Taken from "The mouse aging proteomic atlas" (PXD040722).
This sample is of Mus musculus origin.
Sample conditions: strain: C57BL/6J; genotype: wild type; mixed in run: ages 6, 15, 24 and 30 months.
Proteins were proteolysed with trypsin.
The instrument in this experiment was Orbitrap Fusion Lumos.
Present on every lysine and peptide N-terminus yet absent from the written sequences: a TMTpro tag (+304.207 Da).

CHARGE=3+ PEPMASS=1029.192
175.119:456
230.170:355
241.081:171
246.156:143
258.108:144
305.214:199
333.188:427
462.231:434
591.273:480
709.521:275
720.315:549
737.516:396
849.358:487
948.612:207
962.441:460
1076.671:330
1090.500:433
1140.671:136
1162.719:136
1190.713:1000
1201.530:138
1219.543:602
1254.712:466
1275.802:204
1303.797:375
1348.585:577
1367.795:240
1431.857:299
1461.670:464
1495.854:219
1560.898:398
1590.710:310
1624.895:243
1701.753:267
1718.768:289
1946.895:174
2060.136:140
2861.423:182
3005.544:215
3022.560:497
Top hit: KM(+15.99)QQNIQELEEQLEEEESAR, confident, 99%
Formula: C116[13C]14H215N31[15N]4O48S | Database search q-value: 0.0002 | Residues the ladder does not order: M2-Q4
Fragment annotation: 175.119 y1 +R | 246.156 y2 +A | 333.188 y3 +S | 462.231 y4 +E | 591.273 y5 +E | 720.315 y6 +E | 849.358 y7 +E | 962.441 y8 +L | 1090.500 y9 +Q | 1219.543 y10 +E | 1348.585 y11 +E | 1461.670 y12 +L | 1590.710 y13 +E | 1718.768 y14 +Q | 737.516 b1 +K | 1140.671 b4 +M(+15.99)QQ | 1254.712 b5 +N | 1367.795 b6 +I | 1495.854 b7 +Q | 1624.895 b8 +E | 1201.530 y10-H2O | 1701.753 y14-NH3 | 948.612 b3-CH4SO | 1076.671 b4-CH4SO | 1190.713 b5-CH4SO | 1303.797 b6-CH4SO | 1431.857 b7-CH4SO | 1560.898 b8-CH4SO | 2060.136 b12-CH4SO | 709.521 a1 | 258.108 QE internal | 305.214 cleaved tag